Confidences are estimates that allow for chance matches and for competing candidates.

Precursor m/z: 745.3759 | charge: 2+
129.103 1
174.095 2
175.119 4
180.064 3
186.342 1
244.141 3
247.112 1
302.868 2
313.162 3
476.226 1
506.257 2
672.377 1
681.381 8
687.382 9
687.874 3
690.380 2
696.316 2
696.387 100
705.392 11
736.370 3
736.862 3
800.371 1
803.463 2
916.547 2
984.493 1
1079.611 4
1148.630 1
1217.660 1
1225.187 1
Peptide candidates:
1) RSS(+79.97)YLLAITTER (prob. 98%)
Molecular formula: C61H105N18O23P | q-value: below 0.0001 | From protein: Rho GTPase-activating protein 23 (ARHGAP23, Q9P227) | Position in protein: 609-620 | Protein's organism: Homo sapiens | Observed mass: 1488.737 Da | Order not shown by the fragments: R1-S2, A7-I8, T9-E11
Peak annotations: 175.119 -> y1, 506.257 -> y4, 690.380 -> y6, 803.463 -> y7, 916.547 -> y8, 1079.611 -> y9, 244.141 -> b2, 800.371 -> b6, 984.493 -> b8, 1148.630 -> y10-H3PO4, 313.162 -> b3-H3PO4, 476.226 -> b4-H3PO4, 1217.660 -> b11-H3PO4, 696.387 -> parent-H3PO4++, 736.370 -> parent-H2O++, 736.862 -> parent-NH3++

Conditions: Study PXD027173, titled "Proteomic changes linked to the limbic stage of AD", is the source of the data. Taxonomy: Homo sapiens. Peptides were generated by digestion with trypsin. These are HCD spectra acquired on Q Exactive HF.